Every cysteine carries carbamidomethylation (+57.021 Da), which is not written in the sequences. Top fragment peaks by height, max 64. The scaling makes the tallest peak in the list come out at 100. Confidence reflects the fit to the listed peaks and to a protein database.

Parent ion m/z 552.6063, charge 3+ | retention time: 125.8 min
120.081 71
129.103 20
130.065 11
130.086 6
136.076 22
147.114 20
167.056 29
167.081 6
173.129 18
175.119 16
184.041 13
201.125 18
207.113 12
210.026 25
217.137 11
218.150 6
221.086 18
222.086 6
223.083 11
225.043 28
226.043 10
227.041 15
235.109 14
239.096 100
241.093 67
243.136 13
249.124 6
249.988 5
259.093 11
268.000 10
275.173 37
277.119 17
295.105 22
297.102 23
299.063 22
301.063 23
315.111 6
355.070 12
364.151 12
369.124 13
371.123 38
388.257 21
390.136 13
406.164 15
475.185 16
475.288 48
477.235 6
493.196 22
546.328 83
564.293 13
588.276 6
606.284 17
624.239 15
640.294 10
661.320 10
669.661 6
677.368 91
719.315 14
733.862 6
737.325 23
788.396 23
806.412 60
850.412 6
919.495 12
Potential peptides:
1) ISFEEMLEMASLGAK | 0.99
PTMs: none
Elemental formula: C72H118N16O24S2
Precursor error: +1.5 ppm
Share of listed intensity explained: 54%
Cleavages seen: 12 of 14
Precursor neutral mass: 1654.797 Da
Order not fixed by the main ion series: I1-S2, F3-E4
Fragment ions:
immonium F	120.081
y1-H2O+	129.103
y1-NH3+	130.086
y1+	147.114
a2+	173.129
b2+	201.125
int(SF-CO)	207.113
y2+	218.150
int(SF)	235.109
int(LE)	243.136
int(FE-CO)	249.124
int(EE)	259.093
y3+	275.173
int(FE)	277.119
int(SFE)	364.151
y4+	388.257
int(EEM)	390.136
int(FEE)	406.164
y5+	475.288
b4+	477.235
int(SFEE)	493.196
y6+	546.328
b5-H2O+	588.276
b5+	606.284
y7+	677.368
b6-H2O+	719.315
b6+	737.325
y8-H2O+	788.396
y8+	806.412
b7+	850.412
y9+	919.495

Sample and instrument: Proteins were digested with trypsin. Instrument for these spectra: Q Exactive.